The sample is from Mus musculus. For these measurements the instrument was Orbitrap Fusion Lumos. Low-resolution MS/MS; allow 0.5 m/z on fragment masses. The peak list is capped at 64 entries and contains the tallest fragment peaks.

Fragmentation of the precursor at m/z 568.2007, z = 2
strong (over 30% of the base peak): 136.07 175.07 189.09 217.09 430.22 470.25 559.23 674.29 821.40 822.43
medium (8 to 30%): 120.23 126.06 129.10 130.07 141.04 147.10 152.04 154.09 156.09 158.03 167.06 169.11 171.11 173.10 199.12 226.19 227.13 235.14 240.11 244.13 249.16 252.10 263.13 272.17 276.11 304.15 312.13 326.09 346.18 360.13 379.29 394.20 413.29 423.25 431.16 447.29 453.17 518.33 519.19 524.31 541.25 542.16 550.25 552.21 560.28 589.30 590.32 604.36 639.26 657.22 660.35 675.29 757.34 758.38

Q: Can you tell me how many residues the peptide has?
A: Number of residues: 9.

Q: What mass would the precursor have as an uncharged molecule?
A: First m/z − 1.00728, then × 2: 1134.387 Da.

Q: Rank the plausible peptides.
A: SEFDEGS[+79.9663]ER [high]

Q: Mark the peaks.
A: 120.23 = immonium F, 175.07 = y1, 189.09 = a2, 199.12 = b2-18, 217.09 = b2, 304.15 = y2, 346.18 = b3-18, 430.22 = y4-98, 431.16 = y4-98 iso1, 453.17 = y3-18, 657.22 = y5, 674.29 = y6-98, 675.29 = y6-98 iso1, 821.40 = y7-98, 822.43 = y7-98 iso1